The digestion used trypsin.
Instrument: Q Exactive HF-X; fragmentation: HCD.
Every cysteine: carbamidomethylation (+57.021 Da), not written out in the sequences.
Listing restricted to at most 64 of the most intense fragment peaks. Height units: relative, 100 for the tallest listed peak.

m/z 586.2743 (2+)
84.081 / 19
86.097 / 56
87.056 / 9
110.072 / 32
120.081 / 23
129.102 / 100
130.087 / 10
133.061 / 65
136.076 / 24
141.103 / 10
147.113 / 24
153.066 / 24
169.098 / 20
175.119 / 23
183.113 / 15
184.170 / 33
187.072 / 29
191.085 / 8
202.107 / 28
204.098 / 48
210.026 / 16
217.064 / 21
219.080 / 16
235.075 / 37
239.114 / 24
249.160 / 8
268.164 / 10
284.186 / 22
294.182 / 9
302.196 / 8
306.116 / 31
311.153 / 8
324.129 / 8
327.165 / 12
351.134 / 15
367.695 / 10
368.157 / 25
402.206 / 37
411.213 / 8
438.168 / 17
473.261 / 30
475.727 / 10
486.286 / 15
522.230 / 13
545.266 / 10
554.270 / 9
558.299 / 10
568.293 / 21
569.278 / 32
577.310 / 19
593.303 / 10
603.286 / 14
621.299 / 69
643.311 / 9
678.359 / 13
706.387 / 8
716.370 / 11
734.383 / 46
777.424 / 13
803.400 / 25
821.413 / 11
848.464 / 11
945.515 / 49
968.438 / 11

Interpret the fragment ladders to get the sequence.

Precursor neutral mass is 1170.534 Da (m/z 586.2743, charge state 2+).

y ladder from the C-terminus, baseline water + proton = 19.018:
y1 133.061: +114.043 = N
y2 204.098: +71.037 = A
y3 351.134: +147.036 = M(+15.99)
y4 438.168: +87.034 = S
What is left from the last y ion to MH+: 733.37 = a gap that this step does not resolve

The b ions, taken from the N-terminus, build up from a proton (1.007):
b2 239.114: +238.107 = a gap consistent with H + T
b3 368.157: +129.043 = E
b5 522.230: +154.073 = a gap consistent with G + P
b6 621.299: +99.069 = V
b7 734.383: +113.084 = L/I
b8 821.413: +87.030 = S
Final b -> MH+ less water: 332.12 = a gap that this step does not resolve

Combined: [238.107 Da]E[154.073 Da]VLSM[+15.9949]AN. These steps give only the mass of each gap. L stands for leucine or isoleucine, which have the same mass.

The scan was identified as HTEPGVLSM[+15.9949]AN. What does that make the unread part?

HT accounts for the 238.107 gap (calc. 238.107).
PG accounts for the 154.073 gap (calc. 154.074).
Peptide mass: 1170.534 Da (calculated).

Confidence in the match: 99%
Matched peaks: 133.06 y1; 204.10 y2; 351.13 y3; 438.17 y4; 239.11 b2; 368.16 b3; 522.23 b5; 621.30 b6; 311.15 b6(2+); 734.38 b7; 367.70 b7(2+); 821.41 b8; 411.21 b8(2+); 187.07 y2-NH3; 603.29 b6-H2O; 716.37 b7-H2O; 803.40 b8-H2O; 402.21 b8-H2O(2+); 475.73 b9-H2O(2+); 593.30 a6; 706.39 a7; 191.09 M[+15.9949]A-CO internal; 217.06 SM[+15.9949]-H2O internal; 219.08 M[+15.9949]A internal; 235.08 SM[+15.9949] internal; 86.10 immonium L/I; 87.06 immonium N; 110.07 immonium H